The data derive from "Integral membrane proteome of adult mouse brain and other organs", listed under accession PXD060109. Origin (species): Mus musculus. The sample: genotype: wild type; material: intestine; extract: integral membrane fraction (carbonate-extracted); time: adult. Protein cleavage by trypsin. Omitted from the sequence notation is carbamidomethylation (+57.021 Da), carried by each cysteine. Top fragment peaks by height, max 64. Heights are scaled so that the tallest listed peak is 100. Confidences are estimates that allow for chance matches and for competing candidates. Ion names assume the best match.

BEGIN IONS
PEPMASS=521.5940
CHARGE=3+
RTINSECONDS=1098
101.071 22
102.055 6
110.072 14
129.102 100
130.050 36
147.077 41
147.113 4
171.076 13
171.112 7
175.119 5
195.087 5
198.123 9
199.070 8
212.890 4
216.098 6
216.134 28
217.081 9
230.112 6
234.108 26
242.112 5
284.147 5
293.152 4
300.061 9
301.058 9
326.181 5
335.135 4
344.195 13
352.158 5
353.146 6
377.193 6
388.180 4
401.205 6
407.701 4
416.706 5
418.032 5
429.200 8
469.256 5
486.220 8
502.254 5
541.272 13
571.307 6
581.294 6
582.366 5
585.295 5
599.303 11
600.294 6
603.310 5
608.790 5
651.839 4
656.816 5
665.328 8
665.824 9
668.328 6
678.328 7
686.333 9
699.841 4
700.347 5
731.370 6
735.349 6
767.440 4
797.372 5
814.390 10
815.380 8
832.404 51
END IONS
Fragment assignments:
| m/z | ion |
|---|---|
| 101.071 | imm. Q |
| 110.072 | imm. H |
| 130.050 | y1-NH3 |
| 147.077 | y1 |
| 171.112 | int GL |
| 195.087 | int GH |
| 198.123 | b2-H2O |
| 216.098 | y2-H2O |
| 216.134 | b2 |
| 217.081 | y2-NH3 |
| 230.112 | int TQ |
| 234.108 | y2 |
| 293.152 | b6-H2O^2+ |
| 326.181 | b3-H2O |
| 344.195 | b3 |
| 388.180 | int QGTT |
| 407.701 | y8-H2O^2+ |
| 416.706 | y8^2+ |
| 429.200 | int PGHH |
| 486.220 | int PGHHG |
| 502.254 | b5 |
| 541.272 | y5 |
| 585.295 | b6-H2O |
| 599.303 | int PGHHGL |
| 603.310 | b6 |
| 608.790 | b12^2+ |
| 656.816 | b13-NH3^2+ |
| 665.328 | b13^2+ |
| 665.824 | b13^2+ 13C |
| 678.328 | y6 |
| 699.841 | b14-H2O^2+ |
| 700.347 | b14-NH3^2+ |
| 731.370 | b7 |
| 735.349 | y7 |
| 814.390 | y8-H2O |
| 815.380 | y8-NH3 |
| 832.404 | y8 |
Candidate: SKQGTTQPGHHGLSQ
Certainty: almost certain
Formula: C64H103N23O23
Calculated mass: 1561.7597 Da
Precursor error: +0.3 ppm
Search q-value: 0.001
Protein: Lactase/phlorizin hydrolase (Lct, F8VPT3)
Protein positions: 1913-1927
Taxon: Mus musculus
Specificity: one end was not made by the enzyme
Order not shown by the fragments: S1-K2, G4-T5, H11-G12